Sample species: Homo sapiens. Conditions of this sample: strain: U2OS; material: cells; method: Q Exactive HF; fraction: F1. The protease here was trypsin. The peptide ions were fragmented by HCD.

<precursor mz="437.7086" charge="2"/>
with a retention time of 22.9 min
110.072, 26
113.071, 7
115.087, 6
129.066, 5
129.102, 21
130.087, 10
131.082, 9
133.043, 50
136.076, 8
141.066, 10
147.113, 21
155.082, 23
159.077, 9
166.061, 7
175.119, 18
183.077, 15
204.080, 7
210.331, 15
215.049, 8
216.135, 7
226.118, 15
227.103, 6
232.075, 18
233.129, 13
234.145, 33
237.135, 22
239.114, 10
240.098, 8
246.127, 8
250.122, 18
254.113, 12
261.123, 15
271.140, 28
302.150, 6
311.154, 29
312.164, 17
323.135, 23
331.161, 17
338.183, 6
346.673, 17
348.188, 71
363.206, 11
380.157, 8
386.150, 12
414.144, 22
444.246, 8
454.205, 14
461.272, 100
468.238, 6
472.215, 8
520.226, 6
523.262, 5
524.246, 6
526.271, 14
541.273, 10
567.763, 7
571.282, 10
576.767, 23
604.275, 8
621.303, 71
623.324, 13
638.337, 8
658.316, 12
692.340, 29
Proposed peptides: {"[-17.0265]-QAAC[+57.0215]INSK": "high, 99%"}
Molecular formula: C35H59N11O13S; Error: +1.4 ppm; Cleavages seen: 6 of 7; Protein's organism: Homo sapiens; Observed mass: 873.403 Da; Order not fixed by the main ion series: Q1-A2
Peak annotations: 147.113 = y1, 234.145 = y2, 348.188 = y3, 461.272 = y4, 621.303 = y5, 311.154 = y5^2+, 692.340 = y6, 346.673 = y6^2+, 183.077 = b2, 254.113 = b3, 414.144 = b4, 129.102 = y1-18, 130.087 = y1-17, 216.135 = y2-18, 331.161 = y3-17, 444.246 = y4-17, 604.275 = y5-17, 302.150 = y5-18^2+, 155.082 = a2, 226.118 = a3, 386.150 = a4, 204.080 = internal AC[+57.0215]-28, 232.075 = internal AC[+57.0215], 133.043 = immonium C(cam)